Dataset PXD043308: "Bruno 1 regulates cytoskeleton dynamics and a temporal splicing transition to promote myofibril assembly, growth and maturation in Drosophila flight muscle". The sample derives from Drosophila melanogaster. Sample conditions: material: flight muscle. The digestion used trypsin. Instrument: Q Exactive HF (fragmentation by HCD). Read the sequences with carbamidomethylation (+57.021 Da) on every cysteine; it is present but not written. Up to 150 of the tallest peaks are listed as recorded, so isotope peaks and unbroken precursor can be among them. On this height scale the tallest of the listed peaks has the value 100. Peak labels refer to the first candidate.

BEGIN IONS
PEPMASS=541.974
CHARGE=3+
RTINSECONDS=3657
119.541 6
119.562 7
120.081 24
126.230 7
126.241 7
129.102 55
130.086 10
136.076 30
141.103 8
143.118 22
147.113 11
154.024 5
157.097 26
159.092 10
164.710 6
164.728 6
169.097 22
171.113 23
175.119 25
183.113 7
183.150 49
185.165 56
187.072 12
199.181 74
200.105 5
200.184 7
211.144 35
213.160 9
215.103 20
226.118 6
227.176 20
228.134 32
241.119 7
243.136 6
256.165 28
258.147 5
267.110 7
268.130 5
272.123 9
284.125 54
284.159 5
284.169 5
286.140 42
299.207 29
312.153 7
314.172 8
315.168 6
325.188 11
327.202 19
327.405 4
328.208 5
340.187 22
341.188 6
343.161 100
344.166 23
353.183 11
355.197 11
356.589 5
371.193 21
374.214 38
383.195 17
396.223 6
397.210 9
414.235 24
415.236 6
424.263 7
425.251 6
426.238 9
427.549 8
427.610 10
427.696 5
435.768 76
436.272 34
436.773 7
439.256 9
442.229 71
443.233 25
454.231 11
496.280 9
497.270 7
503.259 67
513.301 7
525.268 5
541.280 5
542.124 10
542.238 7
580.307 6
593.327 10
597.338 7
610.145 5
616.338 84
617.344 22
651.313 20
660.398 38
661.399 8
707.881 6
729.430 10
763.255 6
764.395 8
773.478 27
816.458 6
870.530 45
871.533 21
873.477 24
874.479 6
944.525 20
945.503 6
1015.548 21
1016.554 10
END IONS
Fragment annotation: 175.119 y1 +R, 374.214 y3 +AQ, 503.259 y4 +E, 616.338 y5 +I, 729.430 y6 +I, 816.458 y7 +S, 873.477 y8 +G, 944.525 y9 +A, 1015.548 y10 +A, 227.176 b2 +LI, 199.181 a2, 200.105 internal AAG, 258.147 internal GSI, 284.125 internal PAD, 286.140 internal ADV, 314.172 internal IEA, 383.195 internal PADV, 397.210 internal IPAD, 442.229 internal IEAQ, 454.231 internal PADVA, 525.268 internal PADVAA, 200.184 a2 iso1, 443.233 internal IEAQ iso1, 617.344 y5 iso1, 874.479 y8 iso1, 1016.554 y10 iso1
Peptide: LIPADVAAGSIIEAQR
Confidence in the match: 0.99
Modified residues: none | Formula: C71H122N20O23 | Monoisotopic mass: 1622.8992 Da | Source protein: Short-chain dehydrogenase/reductase 3 (Ldsdh1, Q8SWZ9) | Taxon: Drosophila melanogaster | Observed mass: 1622.900 Da